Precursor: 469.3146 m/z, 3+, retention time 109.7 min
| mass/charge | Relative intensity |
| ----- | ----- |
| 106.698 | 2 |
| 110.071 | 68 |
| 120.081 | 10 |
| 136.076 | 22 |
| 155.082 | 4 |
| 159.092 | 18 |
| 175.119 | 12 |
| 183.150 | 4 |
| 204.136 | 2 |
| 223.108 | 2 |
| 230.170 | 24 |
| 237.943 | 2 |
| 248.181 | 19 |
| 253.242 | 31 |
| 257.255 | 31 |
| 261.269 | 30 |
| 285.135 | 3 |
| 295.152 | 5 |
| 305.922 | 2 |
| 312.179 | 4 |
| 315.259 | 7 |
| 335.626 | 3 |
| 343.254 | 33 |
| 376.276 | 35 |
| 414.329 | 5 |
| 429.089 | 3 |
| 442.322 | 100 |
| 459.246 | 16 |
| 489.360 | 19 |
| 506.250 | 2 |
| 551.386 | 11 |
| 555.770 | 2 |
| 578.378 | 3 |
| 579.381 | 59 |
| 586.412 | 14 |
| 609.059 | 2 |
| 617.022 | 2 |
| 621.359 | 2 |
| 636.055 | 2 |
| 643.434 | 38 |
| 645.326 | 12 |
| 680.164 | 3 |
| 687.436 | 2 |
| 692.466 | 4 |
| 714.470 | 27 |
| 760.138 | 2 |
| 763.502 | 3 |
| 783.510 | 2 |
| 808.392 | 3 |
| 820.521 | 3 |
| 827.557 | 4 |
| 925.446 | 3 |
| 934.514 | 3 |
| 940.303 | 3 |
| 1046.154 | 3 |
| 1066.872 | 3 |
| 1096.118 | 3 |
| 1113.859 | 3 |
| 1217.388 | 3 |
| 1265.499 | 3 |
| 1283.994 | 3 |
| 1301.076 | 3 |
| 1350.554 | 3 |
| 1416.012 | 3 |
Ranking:
#1 [TMT6plex]-LVHLAGPLK[TMT6plex] (99%)
Bond coverage: 8 of 8
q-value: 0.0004
Residues whose order the peaks leave open: none
Marked peaks: 376.28 (y1); 489.36 (y2); 586.41 (y3); 643.43 (y4); 714.47 (y5); 827.56 (y6); 343.25 (b1); 442.32 (b2); 579.38 (b3); 692.47 (b4); 763.50 (b5); 820.52 (b6); 315.26 (a1); 414.33 (a2); 551.39 (a3); 155.08 (int GP); 110.07 (immonium H); 230.17 (whole tag)

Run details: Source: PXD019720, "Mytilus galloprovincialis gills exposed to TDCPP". The sample comes from Mytilus galloprovincialis. Sample conditions: run type: fraction series; material: gills; mixed conditions: control, solvent control (acetone) and TDCPP 10 µg/L at 7 and 28 days; extract: high pH reversed-phase peptide fraction; fraction: fraction 8. The proteins underwent trypsin digestion. Instrument = LTQ Orbitrap Elite.